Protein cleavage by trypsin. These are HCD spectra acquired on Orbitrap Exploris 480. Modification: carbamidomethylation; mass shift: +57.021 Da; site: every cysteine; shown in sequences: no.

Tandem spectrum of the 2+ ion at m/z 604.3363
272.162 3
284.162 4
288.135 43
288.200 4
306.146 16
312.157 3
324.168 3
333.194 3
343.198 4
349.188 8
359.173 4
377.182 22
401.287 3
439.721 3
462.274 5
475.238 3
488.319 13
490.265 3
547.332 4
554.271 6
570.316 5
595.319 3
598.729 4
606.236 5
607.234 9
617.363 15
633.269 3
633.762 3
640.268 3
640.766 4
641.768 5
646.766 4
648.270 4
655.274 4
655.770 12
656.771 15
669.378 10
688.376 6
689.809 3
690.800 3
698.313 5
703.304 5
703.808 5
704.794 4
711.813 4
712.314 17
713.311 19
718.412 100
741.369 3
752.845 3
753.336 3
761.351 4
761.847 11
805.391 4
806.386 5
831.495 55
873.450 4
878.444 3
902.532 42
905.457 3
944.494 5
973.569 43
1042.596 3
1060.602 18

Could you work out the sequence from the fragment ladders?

The precursor at m/z 604.3363, charge 2+, has a neutral mass of 1206.658 Da.

y ladder (C-terminus first), start = water + proton (19.018):
y2 288.200: +269.182 = a gap consistent with L/I + R
y3 401.287: +113.087 = L/I
y4 488.319: +87.032 = S
y5 617.363: +129.044 = E
y6 718.412: +101.049 = T
y7 831.495: +113.083 = L/I
y8 902.532: +71.037 = A
y9 973.569: +71.037 = A
y10 1060.602: +87.033 = S
Delta mass, final y ion to intact peptide (MH+): 147.06 = F

b ions: N-terminus first, starting mass one proton (1.007):
b(n) 306.146: +305.139 = an open gap
b(n) 377.182: +71.036 = A
b(n) 490.265: +113.083 = L/I

Partial sequence: FSAALTESL<269.182>. Each L may be isoleucine.

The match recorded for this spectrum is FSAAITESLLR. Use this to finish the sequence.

LR weighs 269.185, for the gap of 269.182.
Total: 1206.661 Da calculated, 1206.658 Da from the precursor.

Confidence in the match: 99%
Fragment assignments:
288.135  b3-H2O+
288.200  y2+
306.146  b3+
343.198  SAAI internal
349.188  a4+
359.173  b4-H2O+
377.182  b4+
401.287  y3+
462.274  a5+
488.319  y4+
490.265  b5+
617.363  y5+
718.412  y6+
831.495  y7+
902.532  y8+
973.569  y9+
1042.596  y10-H2O+
1060.602  y10+